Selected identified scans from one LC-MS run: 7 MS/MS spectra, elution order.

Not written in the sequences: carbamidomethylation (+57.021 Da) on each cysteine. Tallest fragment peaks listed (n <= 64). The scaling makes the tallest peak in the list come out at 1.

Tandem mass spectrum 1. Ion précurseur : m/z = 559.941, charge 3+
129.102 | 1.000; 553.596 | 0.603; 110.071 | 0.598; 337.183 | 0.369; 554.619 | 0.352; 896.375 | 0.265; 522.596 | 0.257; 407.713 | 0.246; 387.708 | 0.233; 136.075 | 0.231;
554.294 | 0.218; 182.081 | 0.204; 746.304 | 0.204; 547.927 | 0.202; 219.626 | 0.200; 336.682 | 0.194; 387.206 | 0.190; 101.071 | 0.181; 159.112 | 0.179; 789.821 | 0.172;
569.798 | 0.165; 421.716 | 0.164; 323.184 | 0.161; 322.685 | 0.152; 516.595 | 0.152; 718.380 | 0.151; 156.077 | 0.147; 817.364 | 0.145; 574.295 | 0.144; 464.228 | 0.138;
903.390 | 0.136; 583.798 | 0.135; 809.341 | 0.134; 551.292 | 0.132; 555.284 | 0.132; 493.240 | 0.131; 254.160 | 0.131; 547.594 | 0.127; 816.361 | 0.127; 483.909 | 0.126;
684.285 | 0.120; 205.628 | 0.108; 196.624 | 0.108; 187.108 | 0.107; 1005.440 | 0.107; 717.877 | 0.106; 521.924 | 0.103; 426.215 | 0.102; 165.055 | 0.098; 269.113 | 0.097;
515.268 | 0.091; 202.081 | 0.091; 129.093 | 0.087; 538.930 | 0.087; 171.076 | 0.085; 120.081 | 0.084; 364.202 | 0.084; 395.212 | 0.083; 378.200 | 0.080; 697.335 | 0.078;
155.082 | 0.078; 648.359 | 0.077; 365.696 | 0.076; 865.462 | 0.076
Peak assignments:
182.081: y1
269.113: y2
816.361: y8
903.390: y9
254.160: b2
219.626: b4++
336.682: b6++
387.206: b7++
323.184: b3-H2O
378.200: b7-H2O++
421.716: b8-H2O++
574.295: b11-H2O++
553.596: precursor-NH3+++
202.081: internal GGS
101.071: Imm-Q
110.071: Imm-H
136.075: Imm-Y
337.183: b6++ 13C
387.708: b7++ 13C
817.364: y8 13C
Putative peptide: RPSPPHTSPAHQGGSY as its M+2 isotope
Confidence: highly likely, 90%
Cleavages seen: 7 of 15

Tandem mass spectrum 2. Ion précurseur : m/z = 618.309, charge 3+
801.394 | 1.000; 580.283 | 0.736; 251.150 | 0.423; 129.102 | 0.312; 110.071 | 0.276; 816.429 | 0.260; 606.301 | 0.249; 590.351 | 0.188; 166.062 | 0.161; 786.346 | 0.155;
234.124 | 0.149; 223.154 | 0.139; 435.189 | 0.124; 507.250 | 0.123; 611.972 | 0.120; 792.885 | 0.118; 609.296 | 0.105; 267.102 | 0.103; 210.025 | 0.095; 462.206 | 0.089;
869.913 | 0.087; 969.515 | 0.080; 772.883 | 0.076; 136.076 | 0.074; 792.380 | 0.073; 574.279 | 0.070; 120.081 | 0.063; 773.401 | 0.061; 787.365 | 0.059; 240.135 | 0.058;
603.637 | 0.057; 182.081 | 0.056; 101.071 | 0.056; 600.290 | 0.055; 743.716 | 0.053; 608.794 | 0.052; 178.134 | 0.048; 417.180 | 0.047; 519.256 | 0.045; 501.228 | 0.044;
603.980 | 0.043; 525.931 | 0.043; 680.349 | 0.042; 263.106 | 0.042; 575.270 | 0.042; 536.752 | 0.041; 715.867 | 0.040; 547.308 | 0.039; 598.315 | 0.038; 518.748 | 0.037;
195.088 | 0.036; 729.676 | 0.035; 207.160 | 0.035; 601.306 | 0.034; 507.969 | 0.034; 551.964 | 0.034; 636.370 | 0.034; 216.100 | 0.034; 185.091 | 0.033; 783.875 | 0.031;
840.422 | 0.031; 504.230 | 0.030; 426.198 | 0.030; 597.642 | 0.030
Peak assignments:
182.081: y1
816.429: y6
601.306: y10++
680.349: y12++
715.867: y13++
772.883: y14++
801.394: y15++
869.913: y16++
580.283: y16+++
251.150: b2
518.748: b11++
792.380: y15-H2O++
792.885: y15-NH3++
223.154: a2
611.972: precursor-H2O+++
195.088: internal HG
110.071: Imm-H
136.076: Imm-Y
Putative peptide: LHGNAGTRGGDHRVELY as its M+1 isotope
Confidence: almost certain, 99%
Cleavages seen: 8 of 16

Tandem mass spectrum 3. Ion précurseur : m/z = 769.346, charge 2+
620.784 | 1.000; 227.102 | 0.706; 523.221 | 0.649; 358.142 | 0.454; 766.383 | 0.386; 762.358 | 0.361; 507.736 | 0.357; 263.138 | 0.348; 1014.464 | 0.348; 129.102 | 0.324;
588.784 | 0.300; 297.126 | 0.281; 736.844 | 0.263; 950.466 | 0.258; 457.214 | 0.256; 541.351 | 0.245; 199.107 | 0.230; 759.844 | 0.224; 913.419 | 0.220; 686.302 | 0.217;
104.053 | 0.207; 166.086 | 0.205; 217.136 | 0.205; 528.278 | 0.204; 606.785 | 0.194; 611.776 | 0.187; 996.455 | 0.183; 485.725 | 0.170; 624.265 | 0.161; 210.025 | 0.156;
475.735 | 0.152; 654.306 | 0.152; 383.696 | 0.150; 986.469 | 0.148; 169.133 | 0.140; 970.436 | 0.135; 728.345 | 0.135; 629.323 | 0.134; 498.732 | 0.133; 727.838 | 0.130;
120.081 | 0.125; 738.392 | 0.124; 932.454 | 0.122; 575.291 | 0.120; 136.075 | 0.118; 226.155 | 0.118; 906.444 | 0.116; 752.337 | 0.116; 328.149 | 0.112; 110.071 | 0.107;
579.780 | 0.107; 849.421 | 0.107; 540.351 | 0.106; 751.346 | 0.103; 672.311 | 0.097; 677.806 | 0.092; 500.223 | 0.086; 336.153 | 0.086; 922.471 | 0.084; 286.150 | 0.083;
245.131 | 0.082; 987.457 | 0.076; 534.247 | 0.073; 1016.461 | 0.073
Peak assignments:
166.086: y1
297.126: y2
523.221: y4
624.265: y5
286.150: b2
528.278: b4
629.323: b5
766.383: b6
383.696: b6++
913.419: b7
457.214: b7++
1014.464: b8
507.736: b8++
620.784: b10++
686.302: b11++
849.421: b7-CH4SO
950.466: b8-CH4SO
996.455: b8-H2O
498.732: b8-H2O++
611.776: b10-H2O++
738.392: a6
986.469: a8
736.844: precursor-CH4SO++
759.844: precursor-H2O++
199.107: internal TP
227.102: internal PE
328.149: internal TPE
358.142: internal PEM
104.053: Imm-M
110.071: Imm-H
120.081: Imm-F
Putative peptide: ERLETHM[Oxidation]TPEMF as its M+1 isotope
Confidence: almost certain, 99%
Cleavages seen: 8 of 11

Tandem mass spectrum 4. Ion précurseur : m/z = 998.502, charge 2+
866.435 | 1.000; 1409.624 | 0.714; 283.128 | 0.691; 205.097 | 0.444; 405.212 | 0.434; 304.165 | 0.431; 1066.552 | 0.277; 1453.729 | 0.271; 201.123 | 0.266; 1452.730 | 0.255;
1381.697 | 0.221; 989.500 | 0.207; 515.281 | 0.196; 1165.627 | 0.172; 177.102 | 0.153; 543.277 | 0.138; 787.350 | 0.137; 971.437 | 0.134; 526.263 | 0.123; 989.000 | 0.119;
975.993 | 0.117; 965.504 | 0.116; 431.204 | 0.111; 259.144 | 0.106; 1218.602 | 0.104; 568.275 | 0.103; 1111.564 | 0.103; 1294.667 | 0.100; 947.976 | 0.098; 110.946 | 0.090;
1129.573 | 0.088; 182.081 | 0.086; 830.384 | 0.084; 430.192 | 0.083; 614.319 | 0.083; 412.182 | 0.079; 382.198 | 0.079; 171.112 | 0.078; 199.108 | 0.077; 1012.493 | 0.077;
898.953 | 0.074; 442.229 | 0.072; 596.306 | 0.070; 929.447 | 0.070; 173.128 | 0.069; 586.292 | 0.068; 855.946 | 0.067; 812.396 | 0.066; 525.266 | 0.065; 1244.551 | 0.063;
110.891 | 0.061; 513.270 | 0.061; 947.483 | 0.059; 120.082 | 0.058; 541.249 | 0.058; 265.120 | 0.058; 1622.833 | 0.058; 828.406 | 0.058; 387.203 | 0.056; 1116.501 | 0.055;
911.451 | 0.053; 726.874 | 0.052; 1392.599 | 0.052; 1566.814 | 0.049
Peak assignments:
182.081: y1
526.263: y4
866.435: y7
965.504: y8
1066.552: y9
1165.627: y10
1294.667: y11
1381.697: y12
1452.730: y13
726.874: y13++
1622.833: y15
898.953: y17++
947.483: y18++
199.108: b2
430.192: b5
543.277: b6
614.319: b7
830.384: b9
929.447: b10
1129.573: b12
412.182: b5-H2O
525.266: b6-H2O
596.306: b7-H2O
911.451: b10-H2O
1012.493: b11-H2O
1111.564: b12-H2O
171.112: a2
515.281: a6
989.000: precursor-H2O++
989.500: precursor-NH3++
173.128: internal VT-CO
201.123: internal VT
442.229: internal PSSGI
513.270: internal PSSGIA
1453.729: y13 13C
Putative peptide: TPSSGIASEVTVPKDRTSY as its M+1 isotope
Confidence: almost certain, 99%
Cleavages seen: 13 of 18

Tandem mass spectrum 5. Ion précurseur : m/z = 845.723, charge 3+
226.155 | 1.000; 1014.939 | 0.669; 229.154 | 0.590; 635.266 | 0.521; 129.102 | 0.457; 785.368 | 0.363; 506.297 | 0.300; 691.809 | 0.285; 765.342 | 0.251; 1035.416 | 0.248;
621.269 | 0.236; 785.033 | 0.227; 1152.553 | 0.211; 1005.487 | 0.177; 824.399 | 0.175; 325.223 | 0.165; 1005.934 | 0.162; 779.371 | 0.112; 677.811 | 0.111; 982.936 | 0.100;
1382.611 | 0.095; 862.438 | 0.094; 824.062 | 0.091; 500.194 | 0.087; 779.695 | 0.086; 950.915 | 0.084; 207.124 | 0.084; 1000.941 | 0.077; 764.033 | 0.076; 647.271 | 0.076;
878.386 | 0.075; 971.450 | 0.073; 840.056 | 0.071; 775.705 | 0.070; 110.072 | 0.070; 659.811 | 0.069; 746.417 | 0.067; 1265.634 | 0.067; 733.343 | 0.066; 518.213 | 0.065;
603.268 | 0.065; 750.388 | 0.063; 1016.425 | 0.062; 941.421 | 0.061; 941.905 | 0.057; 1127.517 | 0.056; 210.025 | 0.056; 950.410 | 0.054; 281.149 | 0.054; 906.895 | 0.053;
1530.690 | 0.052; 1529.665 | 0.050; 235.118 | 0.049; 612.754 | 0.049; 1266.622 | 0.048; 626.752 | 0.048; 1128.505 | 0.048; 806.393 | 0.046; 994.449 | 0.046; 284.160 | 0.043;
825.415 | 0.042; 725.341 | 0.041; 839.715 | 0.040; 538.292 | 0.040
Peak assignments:
281.149: y2
506.297: y4
1005.487: y9
1152.553: y10
1265.634: y11
750.388: y13++
1035.416: b10
518.213: b10++
635.266: b12++
1382.611: b13
691.809: b13++
1529.665: b14
765.342: b14++
878.386: b16++
906.895: b17++
950.410: b18++
1014.939: b19++
1127.517: b21++
626.752: b12-NH3++
941.421: b18-H2O++
941.905: b18-NH3++
1005.934: b19-H2O++
824.062: precursor-CH4SO+++
839.715: precursor-NH3+++
207.124: internal PH-CO
226.155: internal PK
235.118: internal PH
325.223: internal PKV
500.194: internal PEGSE
110.072: Imm-H
824.399: precursor-CH4SO+++ 13C
840.056: precursor-NH3+++ 13C
950.915: b18++ 13C
Putative peptide: M[Oxidation]DRGEGGTTNPHIFPEGSEPKVY as its M+1 isotope
Confidence: highly likely, 90%
Cleavages seen: 9 of 22

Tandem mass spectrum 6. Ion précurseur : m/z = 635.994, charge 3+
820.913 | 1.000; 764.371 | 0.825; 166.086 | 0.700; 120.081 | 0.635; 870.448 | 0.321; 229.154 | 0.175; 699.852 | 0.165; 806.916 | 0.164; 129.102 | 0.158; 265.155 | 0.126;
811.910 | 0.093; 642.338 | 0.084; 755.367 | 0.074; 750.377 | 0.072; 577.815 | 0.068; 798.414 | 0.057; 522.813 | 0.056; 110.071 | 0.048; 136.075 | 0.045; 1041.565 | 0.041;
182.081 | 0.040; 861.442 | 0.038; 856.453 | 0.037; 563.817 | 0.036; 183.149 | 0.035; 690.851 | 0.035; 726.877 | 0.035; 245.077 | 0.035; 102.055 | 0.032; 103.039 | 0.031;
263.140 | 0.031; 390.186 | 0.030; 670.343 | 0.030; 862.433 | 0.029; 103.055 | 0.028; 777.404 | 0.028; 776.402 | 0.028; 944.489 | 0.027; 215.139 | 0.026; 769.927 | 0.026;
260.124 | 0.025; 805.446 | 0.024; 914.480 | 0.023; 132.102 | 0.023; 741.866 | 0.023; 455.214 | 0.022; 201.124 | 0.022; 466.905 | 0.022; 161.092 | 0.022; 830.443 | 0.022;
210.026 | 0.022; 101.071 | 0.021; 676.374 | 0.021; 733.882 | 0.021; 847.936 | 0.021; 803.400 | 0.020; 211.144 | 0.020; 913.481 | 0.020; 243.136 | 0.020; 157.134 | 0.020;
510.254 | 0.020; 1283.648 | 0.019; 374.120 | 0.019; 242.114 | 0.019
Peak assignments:
166.086: y1
265.155: y2
830.443: b8
944.489: b9
577.815: b11++
642.338: b12++
699.852: b13++
764.371: b14++
820.913: b15++
870.448: b16++
690.851: b13-H2O++
755.367: b14-H2O++
811.910: b15-H2O++
861.442: b16-H2O++
161.092: a2
183.149: internal PI-CO
211.144: internal PI
215.139: internal IE-CO
243.136: internal IE
245.077: internal ED
374.120: internal EDE
455.214: internal PIED
102.055: Imm-E
120.081: Imm-F
Putative peptide: STGGKRKDNPIEDELVF as its M+1 isotope
Confidence: almost certain, 99%
Cleavages seen: 8 of 16

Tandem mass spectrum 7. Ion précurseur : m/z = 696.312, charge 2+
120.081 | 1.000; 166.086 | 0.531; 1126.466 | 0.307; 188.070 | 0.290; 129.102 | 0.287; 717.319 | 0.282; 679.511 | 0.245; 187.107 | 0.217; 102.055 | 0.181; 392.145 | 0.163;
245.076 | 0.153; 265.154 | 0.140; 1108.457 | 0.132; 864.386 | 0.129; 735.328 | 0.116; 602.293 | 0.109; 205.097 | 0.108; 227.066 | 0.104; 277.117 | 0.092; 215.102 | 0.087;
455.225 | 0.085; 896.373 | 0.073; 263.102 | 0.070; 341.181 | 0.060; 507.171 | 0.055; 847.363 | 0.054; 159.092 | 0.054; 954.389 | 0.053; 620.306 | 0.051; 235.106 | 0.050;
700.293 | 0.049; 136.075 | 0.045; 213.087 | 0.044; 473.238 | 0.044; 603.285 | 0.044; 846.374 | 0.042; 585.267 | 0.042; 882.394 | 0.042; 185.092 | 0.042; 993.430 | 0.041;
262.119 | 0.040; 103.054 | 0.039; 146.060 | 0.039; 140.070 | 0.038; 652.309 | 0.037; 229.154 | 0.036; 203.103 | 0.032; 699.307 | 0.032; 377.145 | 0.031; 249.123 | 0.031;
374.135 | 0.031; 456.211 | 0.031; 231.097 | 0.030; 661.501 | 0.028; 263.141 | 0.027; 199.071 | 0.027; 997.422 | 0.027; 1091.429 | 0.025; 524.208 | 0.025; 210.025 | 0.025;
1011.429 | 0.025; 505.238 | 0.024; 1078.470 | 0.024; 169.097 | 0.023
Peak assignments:
166.086: y1
265.154: y2
231.097: b2
473.238: b4
620.306: b5
735.328: b6
882.394: b7
1011.429: b8
1126.466: b9
213.087: b2-H2O
341.181: b3-H2O
455.225: b4-H2O
456.211: b4-NH3
602.293: b5-H2O
717.319: b6-H2O
864.386: b7-H2O
993.430: b8-H2O
1108.457: b9-H2O
102.055: a1
203.103: a2
187.107: internal DV-CO
215.102: internal DV
227.066: internal ED-H2O
235.106: internal FD-CO
245.076: internal ED
249.123: internal FE-CO
262.119: internal NF
263.102: internal FD
277.117: internal FE
374.135: internal DFE-H2O
377.145: internal NFD
392.145: internal DFE
505.238: internal KNFD
507.171: internal DFED
120.081: Imm-F
Putative peptide: ETKNFDFEDVF as its M+1 isotope
Confidence: almost certain, 99%
Cleavages seen: 8 of 10

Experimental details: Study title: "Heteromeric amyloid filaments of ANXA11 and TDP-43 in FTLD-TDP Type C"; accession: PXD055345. Sample source (organism): Homo sapiens. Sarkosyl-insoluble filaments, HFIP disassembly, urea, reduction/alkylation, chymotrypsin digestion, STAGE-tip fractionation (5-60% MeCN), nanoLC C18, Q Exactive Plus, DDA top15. Recorded for this sample: material: prefrontal cortex, sarkosyl-insoluble filament extract; clinical group: FTLD-TDP type C; extract: sarkosyl-insoluble, chymotrypsin digest; fraction: 2. The digestion used chymotrypsin. Precursors were fragmented using HCD; instrument: Q Exactive Plus.